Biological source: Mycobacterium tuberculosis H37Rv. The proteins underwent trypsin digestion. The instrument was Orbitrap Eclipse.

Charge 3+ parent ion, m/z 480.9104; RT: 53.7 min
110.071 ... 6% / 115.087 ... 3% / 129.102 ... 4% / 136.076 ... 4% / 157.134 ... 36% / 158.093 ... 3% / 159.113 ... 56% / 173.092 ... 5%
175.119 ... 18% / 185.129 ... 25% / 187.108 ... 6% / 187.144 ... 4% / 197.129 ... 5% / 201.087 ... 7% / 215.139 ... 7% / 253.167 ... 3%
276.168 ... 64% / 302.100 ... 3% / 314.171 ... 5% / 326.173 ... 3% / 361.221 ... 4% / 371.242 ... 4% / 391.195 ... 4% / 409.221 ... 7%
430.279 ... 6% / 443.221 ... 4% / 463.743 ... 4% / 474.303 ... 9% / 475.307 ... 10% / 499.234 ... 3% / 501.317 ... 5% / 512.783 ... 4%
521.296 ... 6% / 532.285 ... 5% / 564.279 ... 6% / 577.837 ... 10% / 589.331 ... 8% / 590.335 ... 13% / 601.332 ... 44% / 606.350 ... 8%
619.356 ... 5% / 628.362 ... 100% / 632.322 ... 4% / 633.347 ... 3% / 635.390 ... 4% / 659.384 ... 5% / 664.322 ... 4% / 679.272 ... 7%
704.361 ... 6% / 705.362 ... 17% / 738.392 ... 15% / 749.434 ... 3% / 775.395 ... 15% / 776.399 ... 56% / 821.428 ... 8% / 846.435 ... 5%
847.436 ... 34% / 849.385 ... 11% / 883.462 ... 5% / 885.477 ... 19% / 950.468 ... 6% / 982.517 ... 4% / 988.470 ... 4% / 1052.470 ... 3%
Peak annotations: {"y1": 175.119, "y2": 276.168, "y3": 391.195, "y5": 601.332, "y6": 738.392, "y7^2": 443.221, "y9^2": 564.279, "y11^2": 664.322, "b2": 185.129, "b3": 314.171, "y1-NH3": 158.093, "y7-CH4SO": 821.428, "y8-CH4SO": 950.468, "y9-CH4SO^2": 532.285, "y11-CH4SO^2": 632.322, "b7-CH4SO": 776.399, "a2": 157.134, "int PLD": 326.173, "imm(H)": 110.071}
Interpretation: IAELEM[Oxidation]HPLDTR - firm, 99%
Modified residues: oxidation on M6
Calculated mass: 1439.7079 Da
Explained intensity: 41%
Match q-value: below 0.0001
From protein: Probable succinate dehydrogenase [iron-sulfur subunit] (Succinic dehydrogenase) (Rv0247c, O53669)
Precursor neutral mass: 1439.709 Da
Order not shown by the fragments: L4-E5, P8-L9
Probable co-eluting peptide: LAADDLVSR, charge 2, m/z 480.26; its peaks: y3 361.221, y4 474.303, y5 589.331, y6 704.361, y7 775.395, y8 846.435